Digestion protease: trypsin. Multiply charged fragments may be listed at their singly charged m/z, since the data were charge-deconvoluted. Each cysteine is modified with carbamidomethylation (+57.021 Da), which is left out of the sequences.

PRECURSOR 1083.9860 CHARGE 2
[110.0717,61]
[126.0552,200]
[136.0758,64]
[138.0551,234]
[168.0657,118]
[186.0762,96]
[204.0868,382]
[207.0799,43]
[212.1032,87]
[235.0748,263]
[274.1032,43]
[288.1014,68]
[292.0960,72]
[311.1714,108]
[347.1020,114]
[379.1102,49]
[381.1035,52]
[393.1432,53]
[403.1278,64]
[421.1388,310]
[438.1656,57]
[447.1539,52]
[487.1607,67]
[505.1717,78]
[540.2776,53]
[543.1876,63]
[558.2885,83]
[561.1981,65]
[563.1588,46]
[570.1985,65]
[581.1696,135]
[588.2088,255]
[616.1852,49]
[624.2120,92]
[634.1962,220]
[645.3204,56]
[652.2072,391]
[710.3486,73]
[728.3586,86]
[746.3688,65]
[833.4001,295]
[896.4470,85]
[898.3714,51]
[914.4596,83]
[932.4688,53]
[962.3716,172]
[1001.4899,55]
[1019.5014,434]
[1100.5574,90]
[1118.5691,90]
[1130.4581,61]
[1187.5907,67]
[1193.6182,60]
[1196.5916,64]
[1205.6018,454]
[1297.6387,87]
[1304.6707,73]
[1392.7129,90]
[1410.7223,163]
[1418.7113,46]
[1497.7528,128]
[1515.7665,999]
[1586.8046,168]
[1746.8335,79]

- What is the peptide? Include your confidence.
  #1 M[Oxidation]SGECAPNVSVSVSTSHTTIS [0.99]

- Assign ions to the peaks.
  110.0717: Imm-H | 207.0799: a2 | 212.1032: internal PN | 235.0748: b2 | 274.1032: internal SGE | 292.0960: b3 | 311.1714: internal PNV | 347.1020: internal GEC | 393.1432: a4 | 403.1278: b4-H2O | 421.1388: b4 | 540.2776: y5-H2O | 558.2885: y5 | 563.1588: b5-H2O | 581.1696: b5 | 588.2088: b6-CH4SO | 624.2120: a6 | 634.1962: b6-H2O | 645.3204: y6 | 652.2072: b6 | 728.3586: y7-H2O | 746.3688: y7 | 833.4001: y8 | 898.3714: b9-CH4SO | 914.4596: y9-H2O | 932.4688: y9 | 962.3716: b9 | 1001.4899: y10-H2O | 1019.5014: y10 | 1100.5574: y11-H2O | 1118.5691: y11 | 1130.4581: b11-H2O | 1187.5907: y12-H2O | 1205.6018: y12 | 1304.6707: y13 | 1418.7113: y14 | 1497.7528: y15-H2O | 1515.7665: y15 | 1586.8046: y16 | 1746.8335: y17

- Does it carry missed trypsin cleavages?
  Missed sites: 0.